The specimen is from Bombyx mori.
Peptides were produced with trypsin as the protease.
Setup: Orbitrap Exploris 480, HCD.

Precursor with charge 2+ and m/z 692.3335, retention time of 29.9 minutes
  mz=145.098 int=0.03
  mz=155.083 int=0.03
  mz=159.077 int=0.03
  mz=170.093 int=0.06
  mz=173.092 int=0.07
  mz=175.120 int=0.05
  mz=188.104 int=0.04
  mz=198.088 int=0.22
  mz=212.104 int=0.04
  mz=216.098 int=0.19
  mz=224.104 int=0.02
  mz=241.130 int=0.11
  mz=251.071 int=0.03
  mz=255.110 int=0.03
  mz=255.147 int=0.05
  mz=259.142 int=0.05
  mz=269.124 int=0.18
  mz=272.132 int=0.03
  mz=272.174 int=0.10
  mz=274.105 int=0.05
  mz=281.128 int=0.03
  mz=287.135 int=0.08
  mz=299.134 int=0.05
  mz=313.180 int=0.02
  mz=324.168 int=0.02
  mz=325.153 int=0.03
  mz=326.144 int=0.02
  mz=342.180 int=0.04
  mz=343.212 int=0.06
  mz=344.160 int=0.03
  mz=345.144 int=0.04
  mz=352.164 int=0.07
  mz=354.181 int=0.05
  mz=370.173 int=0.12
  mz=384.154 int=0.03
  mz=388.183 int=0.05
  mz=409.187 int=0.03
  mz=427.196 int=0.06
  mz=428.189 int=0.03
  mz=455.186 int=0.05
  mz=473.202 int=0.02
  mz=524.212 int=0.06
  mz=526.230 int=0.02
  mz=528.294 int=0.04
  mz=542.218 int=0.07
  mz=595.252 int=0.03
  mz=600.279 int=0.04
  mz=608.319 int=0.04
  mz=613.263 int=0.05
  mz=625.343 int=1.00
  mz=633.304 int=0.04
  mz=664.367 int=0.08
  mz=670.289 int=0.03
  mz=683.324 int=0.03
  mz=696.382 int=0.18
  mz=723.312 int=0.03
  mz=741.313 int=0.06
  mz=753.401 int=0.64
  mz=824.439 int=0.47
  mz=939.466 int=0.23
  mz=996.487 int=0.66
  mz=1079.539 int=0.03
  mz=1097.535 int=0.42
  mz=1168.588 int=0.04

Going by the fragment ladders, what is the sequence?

Since the precursor at m/z 692.3335 has charge 2+, its neutral mass is 1382.652 Da.

y series, read from the C-terminus, starting from water plus a proton (19.018):
y1 175.120: +156.102 = R
y2 272.174: +97.054 = P
y3 343.212: +71.038 = A
y? 528.294: +185.082 = a mass that would fit A + N, or G + Q
y? 625.343: +97.049 = P
y? 696.382: +71.039 = A
y? 753.401: +57.019 = G
y? 824.439: +71.038 = A
y? 939.466: +115.027 = D
y? 996.487: +57.021 = G
y? 1097.535: +101.048 = T
The last y ion falls 286.12 short of MH+, which corresponds to an unresolved gap

b series | from N-terminus | start H+ (1.007):
b? 216.098: +215.091 = a mass that would fit N + T, or Q + S
b? 287.135: +71.037 = A
b? 388.183: +101.048 = T

From these steps alone: <gap 215.091>ATGDAGAP<gap 185.082>APR.

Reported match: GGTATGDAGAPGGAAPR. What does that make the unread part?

GGT accounts for the 215.091 gap (calc. 215.091).
GGA accounts for the 185.082 gap (calc. 185.080).
The peptide's calculated mass is 1382.654 Da.

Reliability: near certain
Labelled peaks: 145.098 (int TA-CO), 155.083 (int PG), 159.077 (int GT), 173.092 (int TA), 175.120 (y1), 188.104 (a3), 198.088 (b3-H2O), 212.104 (int PGG), 216.098 (b3), 255.147 (y2-NH3), 259.142 (a4), 269.124 (b4-H2O), 272.174 (y2), 274.105 (int TGD), 287.135 (b4), 343.212 (y3), 370.173 (b5-H2O), 388.183 (b5), 427.196 (b6-H2O), 528.294 (y6), 542.218 (b7-H2O), 608.319 (y7-NH3), 613.263 (b8-H2O), 625.343 (y7), 683.324 (prec-H2O++), 696.382 (y8), 741.313 (b10-H2O), 753.401 (y9), 824.439 (y10), 939.466 (y11), 996.487 (y12), 1097.535 (y13)